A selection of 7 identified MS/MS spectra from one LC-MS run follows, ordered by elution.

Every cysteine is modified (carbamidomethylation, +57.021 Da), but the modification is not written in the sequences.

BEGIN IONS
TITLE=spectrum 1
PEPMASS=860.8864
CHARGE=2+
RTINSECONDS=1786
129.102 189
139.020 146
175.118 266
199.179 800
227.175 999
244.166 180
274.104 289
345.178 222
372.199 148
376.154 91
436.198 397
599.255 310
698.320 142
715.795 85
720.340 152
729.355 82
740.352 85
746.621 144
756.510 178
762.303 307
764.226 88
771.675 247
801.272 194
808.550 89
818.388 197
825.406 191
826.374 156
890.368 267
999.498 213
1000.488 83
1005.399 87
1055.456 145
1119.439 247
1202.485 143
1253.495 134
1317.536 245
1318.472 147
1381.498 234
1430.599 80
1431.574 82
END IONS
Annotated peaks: [(175.118, "y1 +R"), (436.198, "y3 +NM[+15.9949]"), (599.255, "y4 +Y"), (762.303, "y5 +Y"), (890.368, "y6 +Q"), (1005.399, "y7 +D"), (1119.439, "y8 +N"), (1381.498, "y10 +DM[+15.9949]"), (227.175, "b2 +IL"), (698.320, "y5-64"), (826.374, "y6-64"), (1202.485, "y9-64"), (199.179, "a2")]
Peptide: ILLDM[+15.9949]NDQYYNM[+15.9949]R - 99%

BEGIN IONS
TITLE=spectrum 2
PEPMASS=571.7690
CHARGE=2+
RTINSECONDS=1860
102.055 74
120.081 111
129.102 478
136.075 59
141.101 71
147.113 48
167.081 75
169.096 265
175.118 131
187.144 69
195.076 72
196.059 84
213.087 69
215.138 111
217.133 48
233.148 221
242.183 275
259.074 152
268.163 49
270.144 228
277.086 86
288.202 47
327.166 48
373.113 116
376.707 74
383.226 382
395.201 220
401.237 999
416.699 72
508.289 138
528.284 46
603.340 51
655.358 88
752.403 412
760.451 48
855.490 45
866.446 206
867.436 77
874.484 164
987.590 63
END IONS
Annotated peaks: [(175.118, "y1 +R"), (395.201, "y3 +GY"), (508.289, "y4 +L"), (655.358, "y5 +F"), (752.403, "y6 +P"), (376.707, "y6^2"), (866.446, "y7 +N"), (277.086, "b2 +EM[+15.9949]"), (213.087, "b2-64"), (259.074, "b2-18"), (373.113, "b3-18"), (102.055, "a1"), (120.081, "immonium F"), (136.075, "immonium Y")]
Peptide: EM[+15.9949]NPFLGYR - 99%

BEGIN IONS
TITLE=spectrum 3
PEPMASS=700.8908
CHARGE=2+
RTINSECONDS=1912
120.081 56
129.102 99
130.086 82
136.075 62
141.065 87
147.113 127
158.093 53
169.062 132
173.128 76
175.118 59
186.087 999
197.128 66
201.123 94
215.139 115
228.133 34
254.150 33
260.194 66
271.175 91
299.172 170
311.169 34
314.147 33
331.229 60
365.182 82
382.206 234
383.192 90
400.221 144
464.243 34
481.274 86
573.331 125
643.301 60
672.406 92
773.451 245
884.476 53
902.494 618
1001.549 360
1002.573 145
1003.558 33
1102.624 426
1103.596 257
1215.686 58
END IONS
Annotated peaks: [(147.113, "y1 +K"), (260.194, "y2 +I"), (331.229, "y3 +A"), (573.331, "y5 +NQ"), (672.406, "y6 +V"), (773.451, "y7 +T"), (902.494, "y8 +E"), (1001.549, "y9 +V"), (1102.624, "y10 +T"), (1215.686, "y11 +I"), (186.087, "b2 +AN"), (299.172, "b3 +I"), (400.221, "b4 +T"), (129.102, "y1-18"), (130.086, "y1-17"), (884.476, "y8-18"), (169.062, "b2-17"), (382.206, "b4-18"), (383.192, "b4-17"), (481.274, "b5-18"), (158.093, "a2"), (271.175, "a3"), (173.128, "int. TV-28"), (197.128, "int. IT-18"), (201.123, "int. TV"), (215.139, "int. IT"), (228.133, "int. NI"), (314.147, "int. NQA")]
Peptide: ANITVETVNQAIK - 99%

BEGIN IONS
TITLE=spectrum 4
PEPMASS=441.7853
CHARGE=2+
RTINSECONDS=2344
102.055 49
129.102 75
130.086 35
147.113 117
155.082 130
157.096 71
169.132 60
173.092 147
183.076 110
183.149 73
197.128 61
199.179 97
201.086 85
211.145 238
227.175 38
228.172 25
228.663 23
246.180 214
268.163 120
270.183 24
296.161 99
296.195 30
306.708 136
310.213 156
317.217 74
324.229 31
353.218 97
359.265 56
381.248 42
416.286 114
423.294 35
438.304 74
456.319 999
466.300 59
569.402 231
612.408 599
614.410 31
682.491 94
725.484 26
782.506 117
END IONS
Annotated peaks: [(147.113, "y1 +K"), (246.180, "y2 +V"), (359.265, "y3 +L"), (456.319, "y4 +P"), (228.663, "y4^2"), (569.402, "y5 +I"), (682.491, "y6 +I"), (201.086, "b2 +EA"), (129.102, "y1-18"), (130.086, "y1-17"), (228.172, "y2-18"), (438.304, "y4-18"), (183.076, "b2-18"), (296.161, "b3-18"), (102.055, "a1"), (173.092, "a2"), (183.149, "int. IP-28"), (199.179, "int. II-28"), (211.145, "int. IP"), (227.175, "int. II"), (310.213, "int. PLV"), (324.229, "int. IIP"), (423.294, "int. IPLV")]
Peptide: EAIIPLVK - 99%

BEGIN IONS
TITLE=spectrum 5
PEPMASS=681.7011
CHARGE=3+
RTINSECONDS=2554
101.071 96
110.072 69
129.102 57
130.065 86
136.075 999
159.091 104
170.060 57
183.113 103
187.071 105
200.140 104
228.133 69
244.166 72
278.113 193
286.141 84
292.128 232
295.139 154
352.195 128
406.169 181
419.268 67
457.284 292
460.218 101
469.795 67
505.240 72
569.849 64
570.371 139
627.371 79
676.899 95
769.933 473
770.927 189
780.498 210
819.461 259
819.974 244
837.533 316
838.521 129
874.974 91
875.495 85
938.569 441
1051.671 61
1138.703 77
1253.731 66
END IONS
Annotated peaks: [(244.166, "y2 +PK"), (457.284, "y4 +GR"), (570.371, "y5 +I"), (780.498, "y7 +PL"), (837.533, "y8 +G"), (419.268, "y8^2"), (938.569, "y9 +T"), (469.795, "y9^2"), (1051.671, "y10 +I"), (1138.703, "y11 +S"), (569.849, "y11^2"), (1253.731, "y12 +D"), (627.371, "y12^2"), (676.899, "y13^2 +V"), (769.933, "y15^2 +GE"), (819.461, "y16^2 +V"), (278.113, "b3 +GGY"), (406.169, "b4 +Q"), (505.240, "b5 +V"), (129.102, "y1-18"), (874.974, "y17-17^2"), (187.071, "int. GE"), (200.140, "int. QV-28"), (228.133, "int. QV"), (286.141, "int. VGE"), (292.128, "int. YQ"), (101.071, "immonium Q"), (136.075, "immonium Y")]
Peptide: GGYQVGEVDSITGPLIGRPK - 99%

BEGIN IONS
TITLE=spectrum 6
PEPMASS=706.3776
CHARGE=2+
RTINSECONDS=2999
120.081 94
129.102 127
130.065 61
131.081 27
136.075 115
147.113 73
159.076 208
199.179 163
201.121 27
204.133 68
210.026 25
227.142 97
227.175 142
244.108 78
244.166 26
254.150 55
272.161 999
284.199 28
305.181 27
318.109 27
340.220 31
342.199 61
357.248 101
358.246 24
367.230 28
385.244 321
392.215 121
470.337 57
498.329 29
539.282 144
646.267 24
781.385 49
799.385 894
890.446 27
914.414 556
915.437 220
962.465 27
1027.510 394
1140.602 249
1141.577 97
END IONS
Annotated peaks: [(147.113, "y1 +K"), (305.181, "y3 +GT"), (392.215, "y4 +S"), (539.282, "y5 +F"), (914.414, "y8 +DPY"), (1027.510, "y9 +I"), (1140.602, "y10 +L"), (159.076, "b2 +TG"), (272.161, "b3 +L"), (385.244, "b4 +L"), (498.329, "b5 +I"), (129.102, "y1-18"), (781.385, "y7-18"), (254.150, "b3-18"), (367.230, "b4-18"), (131.081, "a2"), (244.166, "a3"), (357.248, "a4"), (199.179, "int. LL-28"), (227.175, "int. LL"), (284.199, "int. GLL"), (342.199, "int. LID"), (120.081, "immonium F"), (136.075, "immonium Y")]
Peptide: TGLLIDPYFSGTK - 99%

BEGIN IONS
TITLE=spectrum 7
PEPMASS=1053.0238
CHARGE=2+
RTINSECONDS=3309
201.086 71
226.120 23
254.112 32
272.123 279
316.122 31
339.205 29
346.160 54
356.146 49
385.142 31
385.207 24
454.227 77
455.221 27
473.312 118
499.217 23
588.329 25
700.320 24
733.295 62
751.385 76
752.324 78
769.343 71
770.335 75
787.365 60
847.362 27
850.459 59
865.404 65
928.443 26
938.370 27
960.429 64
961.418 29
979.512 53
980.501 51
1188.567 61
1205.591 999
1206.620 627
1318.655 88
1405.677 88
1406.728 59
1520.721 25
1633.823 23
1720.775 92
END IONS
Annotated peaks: [(473.312, "y4"), (588.329, "y5 +D"), (751.385, "y6 +Y"), (850.459, "y7 +V"), (979.512, "y8 +E"), (1205.591, "y10 +PE"), (1633.823, "y14"), (201.086, "b2 +EA"), (272.123, "b3 +A"), (385.207, "b4 +L"), (700.320, "b7 +SNN"), (787.365, "b8 +S"), (1188.567, "y10-17"), (254.112, "b3-18"), (454.227, "b5-18"), (769.343, "b8-18"), (770.335, "b8-17"), (316.122, "int. SNN"), (356.146, "int. PEE"), (733.295, "int. PEEVYD")]
Peptide: EAALSNNSIPEEVYDNLVK - 99%

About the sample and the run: Sample source (organism): Bacillus subtilis. Proteins were subjected to digestion with trypsin. MS/MS acquired on Q Exactive.